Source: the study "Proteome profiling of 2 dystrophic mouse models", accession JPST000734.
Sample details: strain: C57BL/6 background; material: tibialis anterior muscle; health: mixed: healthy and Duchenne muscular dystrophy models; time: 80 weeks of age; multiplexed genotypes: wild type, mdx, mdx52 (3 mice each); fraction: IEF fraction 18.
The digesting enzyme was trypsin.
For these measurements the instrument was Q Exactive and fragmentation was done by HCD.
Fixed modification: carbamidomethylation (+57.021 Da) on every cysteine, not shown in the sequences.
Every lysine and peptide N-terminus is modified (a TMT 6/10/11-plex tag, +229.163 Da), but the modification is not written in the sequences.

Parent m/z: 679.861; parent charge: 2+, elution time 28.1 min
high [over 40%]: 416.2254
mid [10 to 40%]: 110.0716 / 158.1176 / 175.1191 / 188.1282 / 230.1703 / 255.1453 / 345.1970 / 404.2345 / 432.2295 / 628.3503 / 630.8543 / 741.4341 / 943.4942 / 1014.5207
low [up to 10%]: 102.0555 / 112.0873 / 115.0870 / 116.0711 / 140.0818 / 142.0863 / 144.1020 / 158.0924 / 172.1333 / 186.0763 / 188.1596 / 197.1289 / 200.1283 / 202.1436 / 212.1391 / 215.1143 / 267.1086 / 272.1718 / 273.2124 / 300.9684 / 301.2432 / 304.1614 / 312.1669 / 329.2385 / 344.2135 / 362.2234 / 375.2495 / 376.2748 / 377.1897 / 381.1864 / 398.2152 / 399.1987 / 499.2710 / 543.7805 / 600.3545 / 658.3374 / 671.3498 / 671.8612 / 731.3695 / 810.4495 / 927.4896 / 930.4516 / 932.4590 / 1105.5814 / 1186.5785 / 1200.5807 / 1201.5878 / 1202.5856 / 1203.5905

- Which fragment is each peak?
  175.12 = y1 +R, 272.17 = y2 +P, 416.23 = y4 +SG, 731.37 = y7 +LSN[Deamidated], 927.49 = y9 +PV, 1014.52 = y10 +S, 345.20 = b1 +D, 432.23 = b2 +S, 628.35 = b4 +PV, 741.43 = b5 +L, 943.49 = b7 +SN[Deamidated], 158.09 = y1-NH3, 255.15 = y2-NH3, 312.17 = y3-NH3, 398.22 = y4-H2O, 399.20 = y4-NH3, 810.45 = b6-H2O, 404.23 = a2, 600.35 = a4, 671.35 = parent-NH3^2, 197.13 = int. PV, 112.09 = immonium R-NH3, 230.17 = cleaved tag

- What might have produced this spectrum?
  DSPVLSN[Deamidated]SGPR (99%)

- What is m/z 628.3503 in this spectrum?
  Identity of m/z 628.3503: b4 - the first 4 residues (DSPV), charge 1+.

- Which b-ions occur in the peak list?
  b1, b2, b4, b5 and b7.

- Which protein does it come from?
  Endoplasmic reticulum transmembrane helix translocase (Atp13a1, Q9EPE9), residues 895 to 905; the same sequence is also encoded elsewhere (other genes: 1).